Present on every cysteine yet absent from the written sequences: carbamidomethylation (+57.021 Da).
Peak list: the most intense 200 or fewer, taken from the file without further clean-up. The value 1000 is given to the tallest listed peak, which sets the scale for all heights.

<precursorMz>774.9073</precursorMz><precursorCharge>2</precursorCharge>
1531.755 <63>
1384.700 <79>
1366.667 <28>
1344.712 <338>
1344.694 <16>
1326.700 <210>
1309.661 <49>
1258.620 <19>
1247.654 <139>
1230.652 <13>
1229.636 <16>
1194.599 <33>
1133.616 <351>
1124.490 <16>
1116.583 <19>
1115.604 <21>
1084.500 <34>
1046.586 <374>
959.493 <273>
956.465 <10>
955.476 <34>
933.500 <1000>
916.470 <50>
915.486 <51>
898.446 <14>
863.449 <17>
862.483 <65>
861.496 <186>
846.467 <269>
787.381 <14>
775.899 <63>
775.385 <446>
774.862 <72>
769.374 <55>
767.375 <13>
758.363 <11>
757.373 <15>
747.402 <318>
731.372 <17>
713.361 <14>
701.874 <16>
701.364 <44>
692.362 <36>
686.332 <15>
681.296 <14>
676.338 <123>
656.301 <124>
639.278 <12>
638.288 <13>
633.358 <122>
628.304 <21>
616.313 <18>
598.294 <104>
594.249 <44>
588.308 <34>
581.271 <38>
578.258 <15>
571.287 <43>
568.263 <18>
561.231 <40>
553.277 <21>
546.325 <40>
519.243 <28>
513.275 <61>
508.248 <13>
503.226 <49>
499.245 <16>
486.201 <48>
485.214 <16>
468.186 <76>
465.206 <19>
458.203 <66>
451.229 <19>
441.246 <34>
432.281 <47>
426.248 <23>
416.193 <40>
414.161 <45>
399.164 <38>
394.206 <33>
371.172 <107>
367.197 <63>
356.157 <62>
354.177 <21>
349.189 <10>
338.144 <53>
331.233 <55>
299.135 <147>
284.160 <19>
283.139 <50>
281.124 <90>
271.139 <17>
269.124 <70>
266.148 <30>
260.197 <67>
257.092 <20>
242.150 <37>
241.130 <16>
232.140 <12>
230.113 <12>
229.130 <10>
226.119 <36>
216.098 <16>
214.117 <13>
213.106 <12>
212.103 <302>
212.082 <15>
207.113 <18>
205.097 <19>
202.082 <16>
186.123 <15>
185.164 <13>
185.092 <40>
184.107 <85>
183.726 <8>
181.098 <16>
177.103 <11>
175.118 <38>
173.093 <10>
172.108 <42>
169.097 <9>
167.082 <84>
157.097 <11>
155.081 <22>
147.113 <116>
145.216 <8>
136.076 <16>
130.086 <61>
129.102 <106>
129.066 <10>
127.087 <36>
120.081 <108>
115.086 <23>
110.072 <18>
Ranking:
- FGPNSLSVNSNTALK (prob. 99%)
Precursor error: +3.7 ppm; Intensity explained: 59%; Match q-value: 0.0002; Protein: Uncharacterized protein (SMACR_05894, A0A8S8ZXQ6); Location: 164-178
Explained peaks:
933.500,y9
1046.586,y10
1133.616,y11
1344.712,y13
747.402,y7
212.103,internal PN
846.467,y8
1326.700,y13-18
299.135,internal PNS
1247.654,y12
633.358,y6
147.113,y1
120.081,imm F
129.102,y1-18
598.294,b6-18
281.124,internal PNS-18
184.107,internal PN-28
269.124,internal GPN
260.197,y2
356.157,internal GPNS
130.086,y1-17
331.233,y3
915.486,y9-18
503.226,b5
486.201,b5-17
432.281,y4
701.364,y14^2
546.325,y5
416.193,b4
399.164,b4-17
692.362,y14-18^2
127.087,internal GP-28
155.081,internal GP
1115.604,y11-18
205.097,b2
1116.583,y11-17
616.313,b6
216.098,internal NT
1229.636,y12-18
202.082,internal NS
485.214,b5-18
186.123,internal VN-28
898.446,b9-18
214.117,internal VN
213.106,internal PN M+1
177.103,a2
173.093,internal TA

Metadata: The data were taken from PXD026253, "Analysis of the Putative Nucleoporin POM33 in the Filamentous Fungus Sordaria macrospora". The sample material stems from Sordaria macrospora. Protease: trypsin. What were the spectra measured on? Q Exactive HF. Peaks come from MaxQuant's processed lists, in which most multiply charged fragments are given as 1+.